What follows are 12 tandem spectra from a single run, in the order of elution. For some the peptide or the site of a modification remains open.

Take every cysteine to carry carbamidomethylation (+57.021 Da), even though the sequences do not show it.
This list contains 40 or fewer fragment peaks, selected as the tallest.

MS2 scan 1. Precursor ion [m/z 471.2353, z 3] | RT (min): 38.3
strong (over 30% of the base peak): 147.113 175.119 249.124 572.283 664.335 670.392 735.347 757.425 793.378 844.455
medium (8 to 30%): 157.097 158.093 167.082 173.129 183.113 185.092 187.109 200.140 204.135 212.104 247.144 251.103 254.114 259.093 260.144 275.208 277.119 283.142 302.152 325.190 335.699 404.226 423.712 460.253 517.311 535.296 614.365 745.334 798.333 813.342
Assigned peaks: 158.093 is y1-NH3, 175.119 is y1, 404.226 is y3, 517.311 is y4, 614.365 is y5, 798.333 is b7
Candidate sequences:
1. N(+0.98)NRPEEGPLQTR [0.40]
2. NN(+0.98)RPEEGPLQTR [0.15]
3. something unlisted [0.45]
The doubt is over which residue is modified.

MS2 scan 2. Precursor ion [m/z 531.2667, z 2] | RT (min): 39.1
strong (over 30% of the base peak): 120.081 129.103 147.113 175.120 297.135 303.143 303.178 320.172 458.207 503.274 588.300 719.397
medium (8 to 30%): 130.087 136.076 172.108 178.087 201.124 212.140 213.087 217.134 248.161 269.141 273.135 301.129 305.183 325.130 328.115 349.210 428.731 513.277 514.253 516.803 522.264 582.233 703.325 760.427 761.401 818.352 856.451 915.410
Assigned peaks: 129.103 is y1-H2O, 130.087 is y1-NH3, 136.076 is Y immonium, 147.113 is y1, 178.087 is a1, 248.161 is y2, 325.130 is b2-H2O, 349.210 is y3, 428.731 is y7++, 458.207 is b7++, 522.264 is p-H2O++, 582.233 is b4-H2O, 719.397 is y6, 856.451 is y7, 915.410 is b7
Candidate sequences:
1. (+42.01)-YHEQLTTK [0.90]
Modifications: acetylation on the N-terminus; Explained intensity: 36%

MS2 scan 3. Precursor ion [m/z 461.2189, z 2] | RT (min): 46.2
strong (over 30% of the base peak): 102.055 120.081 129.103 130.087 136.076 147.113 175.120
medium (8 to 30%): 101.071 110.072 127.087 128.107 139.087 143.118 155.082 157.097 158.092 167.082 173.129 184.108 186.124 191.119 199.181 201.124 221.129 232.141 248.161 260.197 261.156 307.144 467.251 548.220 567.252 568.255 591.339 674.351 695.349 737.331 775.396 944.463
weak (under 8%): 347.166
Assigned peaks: 120.081 is F immonium, 129.103 is y1-H2O, 130.087 is y1-NH3, 147.113 is y1, 157.097 is a2, 167.082 is b2-H2O, 261.156 is y2
Candidate sequences:
1. (+42.01)-AADDVFNK [0.40]
2. something unlisted [0.60]

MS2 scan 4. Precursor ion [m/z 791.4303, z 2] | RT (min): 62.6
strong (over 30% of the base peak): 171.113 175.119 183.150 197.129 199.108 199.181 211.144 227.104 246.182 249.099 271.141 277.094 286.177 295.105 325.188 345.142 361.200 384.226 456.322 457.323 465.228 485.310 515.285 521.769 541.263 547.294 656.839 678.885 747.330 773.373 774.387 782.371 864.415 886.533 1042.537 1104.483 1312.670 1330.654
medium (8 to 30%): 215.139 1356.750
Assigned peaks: 171.113 is b2, 485.310 is y4, 656.839 is y12++, 1312.670 is y12
Candidate sequences:
1. AVVPEN(+0.98)TNATVPIQK [0.30]
2. AVVPENTN(+0.98)ATVPIQK [0.20]
3. something unlisted [0.50]
The doubt is over which residue is modified.

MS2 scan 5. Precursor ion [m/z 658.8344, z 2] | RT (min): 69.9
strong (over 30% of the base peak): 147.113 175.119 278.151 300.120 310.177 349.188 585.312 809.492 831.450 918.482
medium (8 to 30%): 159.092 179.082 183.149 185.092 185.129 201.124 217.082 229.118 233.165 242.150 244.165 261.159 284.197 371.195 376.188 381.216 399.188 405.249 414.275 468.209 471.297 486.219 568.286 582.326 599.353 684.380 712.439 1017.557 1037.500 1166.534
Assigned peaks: 175.119 is y1, 185.092 is b2, 300.120 is b3, 371.195 is a4, 399.188 is b4, 468.209 is b5-H2O, 486.219 is b5, 568.286 is y5-NH3, 585.312 is y5, 684.380 is y6, 831.450 is y7, 918.482 is y8, 1017.557 is y9
Candidate sequences:
1. (+26.02)-TGDVSFVPNAQR [0.85]
2. something unlisted [0.15]
Modifications: an acetaldehyde adduct on the N-terminus; Explained intensity: 45%

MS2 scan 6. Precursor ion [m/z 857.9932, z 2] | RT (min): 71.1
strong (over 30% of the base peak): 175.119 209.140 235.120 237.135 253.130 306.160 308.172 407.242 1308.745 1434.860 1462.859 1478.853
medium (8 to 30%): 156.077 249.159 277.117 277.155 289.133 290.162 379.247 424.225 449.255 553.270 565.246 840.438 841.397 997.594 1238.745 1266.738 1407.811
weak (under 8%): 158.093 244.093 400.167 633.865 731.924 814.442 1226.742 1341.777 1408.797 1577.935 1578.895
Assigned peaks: 156.077 is y1, 209.140 is a2, 235.120 is y2-H2O, 237.135 is b2, 253.130 is y2, 290.162 is b3-H2O, 308.172 is b3, 379.247 is a4, 407.242 is b4, 449.255 is y4, 633.865 is b12++, 731.924 is b14++, 997.594 is y9, 1238.745 is a12, 1266.738 is b12, 1308.745 is y12, 1407.811 is y13, 1434.860 is a14, 1462.859 is b14, 1478.853 is y14, 1577.935 is y15
Candidate sequences:
1. HVAVPVDRPVPVPVPH [0.99]
Modifications: none; Explained intensity: 75%; Peptide ends: one end was not made by the enzyme

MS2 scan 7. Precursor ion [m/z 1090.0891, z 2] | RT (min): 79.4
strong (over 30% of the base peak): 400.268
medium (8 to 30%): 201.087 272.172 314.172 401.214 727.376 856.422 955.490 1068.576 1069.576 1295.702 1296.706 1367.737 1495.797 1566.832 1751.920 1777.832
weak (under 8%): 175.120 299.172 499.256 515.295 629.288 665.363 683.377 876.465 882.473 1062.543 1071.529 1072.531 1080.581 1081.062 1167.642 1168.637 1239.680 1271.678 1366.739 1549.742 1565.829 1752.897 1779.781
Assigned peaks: 201.087 is b2, 299.172 is internal LGQ, 314.172 is b3, 400.268 is y3, 515.295 is y4, 665.363 is b7-H2O, 683.377 is b7, 727.376 is y6, 856.422 is y7, 882.473 is b9, 955.490 is y8, 1068.576 is y9, 1069.576 is y9 13C, 1080.581 is p-NH3++, 1167.642 is y10, 1168.637 is y10 13C, 1295.702 is y12, 1296.706 is y12 13C, 1366.739 is y13, 1367.737 is y13 13C, 1565.829 is y15, 1566.832 is y15 13C
Candidate sequences:
1. EALLGQAQAGAVIVEPDDPRK as its M+2 isotope [0.95]
Modifications: none; Explained intensity: 69%

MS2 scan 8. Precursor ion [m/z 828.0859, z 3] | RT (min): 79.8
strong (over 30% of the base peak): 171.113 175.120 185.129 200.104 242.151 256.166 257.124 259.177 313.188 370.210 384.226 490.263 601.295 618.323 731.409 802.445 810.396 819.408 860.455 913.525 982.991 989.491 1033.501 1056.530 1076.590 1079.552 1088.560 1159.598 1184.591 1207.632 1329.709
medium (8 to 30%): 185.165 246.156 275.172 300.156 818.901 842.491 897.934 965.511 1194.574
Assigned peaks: 171.113 is b2, 185.129 is internal AL, 200.104 is internal AQ, 242.151 is b3, 257.124 is internal QQ, 275.172 is y2, 313.188 is internal ALQ, 370.210 is b4, 490.263 is y4, 601.295 is y5-NH3, 618.323 is y5, 731.409 is y6, 802.445 is y7, 897.934 is y15++, 965.511 is y8, 982.991 is y17++, 1056.530 is y18++, 1079.552 is y9, 1184.591 is y21++, 1194.574 is y10
Candidate sequences:
1. LGAQFGITRDEVDNYALQSQQK as its M+1 isotope [0.99]
Modifications: none; Explained intensity: 53%

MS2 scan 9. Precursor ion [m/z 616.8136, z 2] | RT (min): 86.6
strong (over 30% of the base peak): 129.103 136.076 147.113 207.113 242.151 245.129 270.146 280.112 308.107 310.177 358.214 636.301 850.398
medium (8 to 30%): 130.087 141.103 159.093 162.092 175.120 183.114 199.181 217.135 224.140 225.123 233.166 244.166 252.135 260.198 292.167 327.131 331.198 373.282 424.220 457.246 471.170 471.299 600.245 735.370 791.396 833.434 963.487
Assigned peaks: 129.103 is y1-H2O, 130.087 is y1-NH3, 136.076 is Y immonium, 147.113 is y1, 242.151 is a2, 252.135 is b2-H2O, 270.146 is b2, 292.167 is y2-H2O, 310.177 is y2, 327.131 is internal PDN, 424.220 is y3, 636.301 is y5, 735.370 is y6, 791.396 is b7-H2O, 850.398 is y7, 963.487 is y8
Candidate sequences:
1. (+42.01)-NLLDVPDNYK [0.85]
2. something unlisted [0.15]
Modifications: acetylation on the N-terminus; Explained intensity: 52%

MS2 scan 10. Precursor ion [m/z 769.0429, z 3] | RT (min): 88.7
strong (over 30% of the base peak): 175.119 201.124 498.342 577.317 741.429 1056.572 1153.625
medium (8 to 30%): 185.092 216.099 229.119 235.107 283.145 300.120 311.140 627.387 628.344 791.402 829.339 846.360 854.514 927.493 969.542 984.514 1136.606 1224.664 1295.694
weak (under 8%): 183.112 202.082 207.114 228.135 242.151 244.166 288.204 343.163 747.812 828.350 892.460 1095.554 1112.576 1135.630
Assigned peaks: 175.119 is y1, 185.092 is internal PS, 201.124 is a2, 202.082 is internal NS, 207.114 is internal AY-CO, 228.135 is internal LN, 229.119 is b2, 235.107 is internal AY, 288.204 is y2, 300.120 is internal PSD, 343.163 is b3, 498.342 is y4, 577.317 is y10++, 627.387 is y5, 741.429 is y6, 828.350 is b9-H2O, 829.339 is b9-NH3, 846.360 is b9, 854.514 is y7, 969.542 is y8, 1056.572 is y9, 1136.606 is y10-NH3, 1153.625 is y10, 1224.664 is y11, 1295.694 is y12
Candidate sequences:
1. DLNSGSSNAYAAPSDLNEPILR as its M+1 isotope [0.99]
Modifications: none; Explained intensity: 81%

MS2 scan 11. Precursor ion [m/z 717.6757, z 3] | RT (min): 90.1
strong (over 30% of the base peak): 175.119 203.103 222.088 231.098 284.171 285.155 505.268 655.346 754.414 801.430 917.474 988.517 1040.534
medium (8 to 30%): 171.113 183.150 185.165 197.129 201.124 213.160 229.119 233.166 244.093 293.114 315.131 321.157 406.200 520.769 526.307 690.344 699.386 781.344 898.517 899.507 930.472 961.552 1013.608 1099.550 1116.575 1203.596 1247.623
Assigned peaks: 171.113 is b2, 284.171 is y2, 285.155 is b3, 315.131 is internal ANE, 526.307 is y4, 655.346 is y5, 754.414 is y6, 917.474 is y7, 988.517 is y8, 1099.550 is y9-NH3, 1116.575 is y9, 1247.623 is y10
Candidate sequences:
1. LGNMTANEAMQAYVEELHK as its M+2 isotope [0.98]
Modifications: none; Explained intensity: 32%

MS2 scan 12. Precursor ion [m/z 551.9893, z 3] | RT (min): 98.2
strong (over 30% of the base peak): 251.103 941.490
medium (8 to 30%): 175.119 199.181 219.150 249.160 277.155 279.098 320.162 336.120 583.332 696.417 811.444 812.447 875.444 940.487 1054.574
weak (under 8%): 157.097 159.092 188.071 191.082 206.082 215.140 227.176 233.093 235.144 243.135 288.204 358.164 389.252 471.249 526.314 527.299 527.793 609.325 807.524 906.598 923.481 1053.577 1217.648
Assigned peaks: 175.119 is y1, 219.150 is a2, 288.204 is y2, 807.524 is y7, 906.598 is y8
Candidate sequences:
1. FVQTAAEVGLHVLLR as its M+1 isotope [0.60]
2. something unlisted [0.40]

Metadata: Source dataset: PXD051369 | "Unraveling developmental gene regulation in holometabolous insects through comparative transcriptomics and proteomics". This sample is of Bombyx mori origin. Sample details: material: whole animal; time: pupa, day 3 post-pupation; stage: pupa. Proteins were cut into peptides with trypsin. Mass spectrometer: Orbitrap Exploris 480. Fragmentation method: HCD.